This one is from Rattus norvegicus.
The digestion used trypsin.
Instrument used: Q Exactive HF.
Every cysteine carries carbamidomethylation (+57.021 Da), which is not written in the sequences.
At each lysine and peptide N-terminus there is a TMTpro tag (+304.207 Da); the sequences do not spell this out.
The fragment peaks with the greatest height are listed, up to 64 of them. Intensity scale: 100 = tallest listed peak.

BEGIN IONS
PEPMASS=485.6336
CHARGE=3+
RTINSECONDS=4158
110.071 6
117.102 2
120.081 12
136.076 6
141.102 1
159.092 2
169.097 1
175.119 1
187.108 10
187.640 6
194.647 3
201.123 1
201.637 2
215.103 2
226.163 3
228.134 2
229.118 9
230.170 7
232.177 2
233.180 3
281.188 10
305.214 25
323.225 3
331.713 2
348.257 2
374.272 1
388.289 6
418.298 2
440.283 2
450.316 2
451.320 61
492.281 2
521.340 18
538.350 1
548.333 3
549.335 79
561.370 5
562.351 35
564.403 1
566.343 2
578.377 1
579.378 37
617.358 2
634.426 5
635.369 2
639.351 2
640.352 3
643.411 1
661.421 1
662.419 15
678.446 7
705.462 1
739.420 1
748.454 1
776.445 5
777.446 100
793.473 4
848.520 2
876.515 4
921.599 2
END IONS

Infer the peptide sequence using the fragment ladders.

The precursor's neutral mass is 1453.879 Da, given m/z 485.6336 and charge 3+.

In the y series, reading runs from the C-terminus and begins at water plus a proton (19.018):
y1 451.320: +432.302 = K(+304.21)
y2 579.378: +128.058 = Q
y3 678.446: +99.068 = V
y4 793.473: +115.027 = D
From the final y ion to the full peptide (MH+): 661.41 = an unread stretch

With a proton (1.007) as the starting point, the b ladder from the N-terminus reads:
b2 549.335: +548.328 = tentatively F + P, or L/I + M, after taking off the terminal +304.21, order unknown
b3 662.419: +113.084 = L/I
b4 777.446: +115.027 = D
b5 876.515: +99.069 = V
What is left from the last b ion to MH+ less water: 560.36 = tentatively K(+304.21) + Q, order unknown

The steps fix <548.328>LDVQK, where a mass stands for residues that they leave open. Read L as L or I.

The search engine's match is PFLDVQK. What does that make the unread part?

Gap 548.328 -> [TMTpro]-PF (548.328)
The whole peptide comes to 1453.879 Da, against 1453.879 measured.

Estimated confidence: 0.99
Fragment matches: b4 = 777.446, b2 = 549.335, y1 = 451.320, y2 = 579.378, y2-NH3 = 562.351, cleaved tag = 305.214, a2 = 521.340, b3 = 662.419, imm. F = 120.081, int. DV-CO = 187.108, int. LD = 229.118, y3 = 678.446, a3 = 634.426, y4-NH3 = 776.445, y2-H2O = 561.370, y4 = 793.473, b5 = 876.515, y1^2 = 226.163, int. VQ = 228.134, a5 = 848.520, int. DV = 215.103, int. LD-CO = 201.123, a1 = 374.272, y3-NH3 = 661.421